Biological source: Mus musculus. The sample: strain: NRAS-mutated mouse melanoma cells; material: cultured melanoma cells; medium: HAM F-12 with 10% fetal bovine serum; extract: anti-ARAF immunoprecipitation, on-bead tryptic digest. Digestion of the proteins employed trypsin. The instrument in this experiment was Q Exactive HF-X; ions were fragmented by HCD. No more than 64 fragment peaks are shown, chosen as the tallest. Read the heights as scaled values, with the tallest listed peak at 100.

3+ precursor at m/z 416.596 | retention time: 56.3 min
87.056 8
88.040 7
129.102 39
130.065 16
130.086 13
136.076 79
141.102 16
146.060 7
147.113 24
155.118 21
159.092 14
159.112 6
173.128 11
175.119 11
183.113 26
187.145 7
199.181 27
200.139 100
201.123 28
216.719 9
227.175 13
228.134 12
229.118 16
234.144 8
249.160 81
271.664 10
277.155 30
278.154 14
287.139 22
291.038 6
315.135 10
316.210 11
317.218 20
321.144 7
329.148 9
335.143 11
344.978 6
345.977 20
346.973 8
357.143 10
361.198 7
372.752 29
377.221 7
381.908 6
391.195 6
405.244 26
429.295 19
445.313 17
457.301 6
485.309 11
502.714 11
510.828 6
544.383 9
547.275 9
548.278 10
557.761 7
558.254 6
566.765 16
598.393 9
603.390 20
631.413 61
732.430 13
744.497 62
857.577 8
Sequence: NLYIISVKGIK
Confidence in the match: 99%
Next best: n/a
Mods: none; Calculated monoisotopic mass: 1246.7649 Da; Cleavages seen: 8 of 10; Protein match: Large ribosomal subunit protein uL14 (Rpl23, P62830); Protein positions: 36-46
Peak labels: a1 at 87.056; y1-H2O at 129.102; y1-NH3 at 130.086; immonium Y at 136.076; y1 at 147.113; y3^2+ at 159.112; IS-CO internal at 173.128; IS-H2O internal at 183.113; II-CO internal at 199.181; a2 at 200.139; IS internal at 201.123; II internal at 227.175; b2 at 228.134; LY-CO internal at 249.160; LY internal at 277.155; y6^2+ at 316.210; y3 at 317.218; y7^2+ at 372.752; b3 at 391.195; y8^2+ at 429.295; y4 at 445.313; y9^2+ at 510.828; y5 at 544.383; y6 at 631.413; y7 at 744.497; y8 at 857.577